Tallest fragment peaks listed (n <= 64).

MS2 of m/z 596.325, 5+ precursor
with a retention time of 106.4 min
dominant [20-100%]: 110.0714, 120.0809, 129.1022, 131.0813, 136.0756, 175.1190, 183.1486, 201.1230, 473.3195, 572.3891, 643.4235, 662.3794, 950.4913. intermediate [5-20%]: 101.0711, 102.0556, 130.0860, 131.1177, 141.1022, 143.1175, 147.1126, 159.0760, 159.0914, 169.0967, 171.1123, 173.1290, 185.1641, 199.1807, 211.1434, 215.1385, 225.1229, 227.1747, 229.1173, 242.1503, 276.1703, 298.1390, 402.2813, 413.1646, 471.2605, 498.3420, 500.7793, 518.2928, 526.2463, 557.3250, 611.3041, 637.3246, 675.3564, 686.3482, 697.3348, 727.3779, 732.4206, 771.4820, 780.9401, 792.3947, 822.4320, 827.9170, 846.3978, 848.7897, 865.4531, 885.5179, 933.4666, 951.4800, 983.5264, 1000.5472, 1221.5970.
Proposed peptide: ASFKPAEDLC(pam)TLHVAPILDNQAVAVKR
Conf.: likely
Identified fragments:
101.0711 → Imm-Q
102.0556 → Imm-E
110.0714 → Imm-H
120.0809 → Imm-F
131.0813 → a_2
159.0760 → b_2
175.1190 → y_1
242.1503 → internal-AVA
298.1390 → internal-PAE
402.2813 → y_3
413.1646 → internal-PAED
473.3195 → y_4
500.7793 → y_9++
526.2463 → internal-C(pam)TLH
557.3250 → y_10++
572.3891 → y_5
643.4235 → y_6
771.4820 → y_7
792.3947 → b_14++
827.9170 → b_15++
846.3978 → b_8
848.7897 → y_23+++
885.5179 → y_8
983.5264 → y_9-NH3
1000.5472 → y_9

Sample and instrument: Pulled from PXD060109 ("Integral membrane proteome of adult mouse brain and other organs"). The biological source of the sample is Mus musculus. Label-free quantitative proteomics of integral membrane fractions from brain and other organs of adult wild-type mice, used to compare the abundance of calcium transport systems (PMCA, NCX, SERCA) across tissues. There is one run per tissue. The sample: genotype: wild type; material: lung; extract: integral membrane fraction (carbonate-extracted); time: adult. Enzyme: trypsin.